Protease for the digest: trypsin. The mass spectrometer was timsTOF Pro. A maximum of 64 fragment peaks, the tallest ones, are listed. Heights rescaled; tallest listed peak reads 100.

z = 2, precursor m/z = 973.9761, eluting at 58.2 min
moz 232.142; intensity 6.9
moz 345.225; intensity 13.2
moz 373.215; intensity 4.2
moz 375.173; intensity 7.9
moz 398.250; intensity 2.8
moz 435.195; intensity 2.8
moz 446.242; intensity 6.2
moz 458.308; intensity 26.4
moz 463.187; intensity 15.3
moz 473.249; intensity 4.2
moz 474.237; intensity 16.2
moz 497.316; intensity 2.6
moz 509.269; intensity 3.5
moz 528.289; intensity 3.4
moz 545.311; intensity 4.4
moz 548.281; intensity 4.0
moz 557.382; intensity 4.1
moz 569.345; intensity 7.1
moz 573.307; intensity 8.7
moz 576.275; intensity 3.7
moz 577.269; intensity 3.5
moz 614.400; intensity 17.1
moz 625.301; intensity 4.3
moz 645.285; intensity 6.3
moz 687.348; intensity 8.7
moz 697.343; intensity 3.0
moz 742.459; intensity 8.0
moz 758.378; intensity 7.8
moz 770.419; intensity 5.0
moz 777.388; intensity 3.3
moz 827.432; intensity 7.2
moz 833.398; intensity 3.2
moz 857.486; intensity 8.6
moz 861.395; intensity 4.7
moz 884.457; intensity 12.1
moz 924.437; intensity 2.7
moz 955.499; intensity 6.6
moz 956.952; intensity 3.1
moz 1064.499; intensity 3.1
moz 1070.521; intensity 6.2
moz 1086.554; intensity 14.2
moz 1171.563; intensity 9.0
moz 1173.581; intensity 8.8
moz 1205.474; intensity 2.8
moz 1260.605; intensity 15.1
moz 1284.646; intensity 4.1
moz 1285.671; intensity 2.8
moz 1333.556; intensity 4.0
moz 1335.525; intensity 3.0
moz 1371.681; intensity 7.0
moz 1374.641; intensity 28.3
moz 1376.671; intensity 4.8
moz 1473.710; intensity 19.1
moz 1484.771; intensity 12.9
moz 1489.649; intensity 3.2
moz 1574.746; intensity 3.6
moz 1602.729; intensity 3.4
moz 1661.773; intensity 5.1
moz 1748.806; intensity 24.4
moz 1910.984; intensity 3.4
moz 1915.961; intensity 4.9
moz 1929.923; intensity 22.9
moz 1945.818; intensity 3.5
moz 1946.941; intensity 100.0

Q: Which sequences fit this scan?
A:
#1 VVSGMVNC[Propionamide]NDDQGVLLGR: 99%

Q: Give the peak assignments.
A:
232.142 y2
345.225 y3
446.242 a5
458.308 y4
474.237 b5
545.311 a6
557.382 y5
573.307 b6
614.400 y6
687.348 b7
742.459 y7
833.398 a8
857.486 y8
861.395 b8
924.437 y17^2+
955.499 y9-NH3
1086.554 y10
1260.605 y11
1333.556 b12
1374.641 y12
1473.710 y13
1489.649 b14
1602.729 b15
1661.773 y15
1748.806 y16
1946.941 parent
Further peaks fit a co-eluting peptide: SM[Oxidation]EVLSITDAGGGGSPVPTR, charge 2, m/z 973.97; its peaks: b4 463.187, y5 569.345, y8 770.419, y9 827.432, y10 884.457, y12 1070.521, y13 1171.563, y15 1371.681, y16 1484.771, b17 1574.746